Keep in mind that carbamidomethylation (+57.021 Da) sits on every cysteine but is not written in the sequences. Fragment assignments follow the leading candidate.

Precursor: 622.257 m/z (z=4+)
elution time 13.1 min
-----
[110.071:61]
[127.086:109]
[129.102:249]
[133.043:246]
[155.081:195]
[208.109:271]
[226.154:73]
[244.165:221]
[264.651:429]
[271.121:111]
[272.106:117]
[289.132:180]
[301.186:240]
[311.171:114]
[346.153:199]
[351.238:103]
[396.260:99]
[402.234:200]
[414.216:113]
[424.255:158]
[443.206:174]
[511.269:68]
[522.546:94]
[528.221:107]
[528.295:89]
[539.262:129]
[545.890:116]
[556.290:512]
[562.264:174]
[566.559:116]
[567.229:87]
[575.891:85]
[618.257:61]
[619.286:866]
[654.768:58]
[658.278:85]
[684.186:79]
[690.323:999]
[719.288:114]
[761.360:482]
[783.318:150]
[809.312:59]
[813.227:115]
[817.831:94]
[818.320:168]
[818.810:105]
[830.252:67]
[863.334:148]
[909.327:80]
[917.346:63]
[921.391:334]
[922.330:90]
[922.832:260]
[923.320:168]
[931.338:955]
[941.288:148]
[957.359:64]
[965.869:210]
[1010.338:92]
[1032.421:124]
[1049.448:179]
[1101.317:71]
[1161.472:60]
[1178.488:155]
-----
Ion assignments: 244.165 (y2 +PK), 301.186 (y3 +G), 402.234 (y4 +T), 562.264 (y5 +C), 619.286 (y6 +G), 690.323 (y7 +A), 761.360 (y8 +A), 921.391 (y9 +C), 1049.448 (y10 +Q), 1178.488 (y11 +E), 658.278 (y12 2+ +H), 917.346 (y16 2+), 965.869 (y17 2+ +P), 289.132 (b2 +CK), 346.153 (b3 +G), 443.206 (b4 +P), 556.290 (b5 +L), 654.768 (b11 2+), 719.288 (b12 2+ +E), 783.318 (b13 2+ +Q), 522.546 (b13 3+), 863.334 (b14 2+ +C), 575.891 (b14 3+), 129.102 (y1-H2O), 226.154 (y2-H2O), 1032.421 (y10-NH3), 1161.472 (y11-NH3), 957.359 (y17-NH3 2+), 271.121 (b2-H2O), 272.106 (b2-NH3), 539.262 (b5-NH3), 133.043 (a1), 528.295 (a5), 127.086 (int(GP-CO)), 155.081 (int(GP)), 396.260 (int(KGPL)), 110.071 (imm(H))
ID: CKGPLPT[Dehydrated]DCCHEQCAAGCTGPK
Chance of being right: 0.45
Close rivals: CKGPLPTD[Dehydrated]CCHEQCAAGCTGPK - 0.45
Organism: Homo sapiens
Neutral mass: 2484.999 Da

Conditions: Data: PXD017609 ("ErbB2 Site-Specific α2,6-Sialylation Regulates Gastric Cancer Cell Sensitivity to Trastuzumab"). This sample is of Homo sapiens origin. Conditions of this sample: material: ErbB2 immunoprecipitate, gel band. Digest: trypsin. The fragmentation method was HCD, and the measurements were made on Orbitrap Fusion.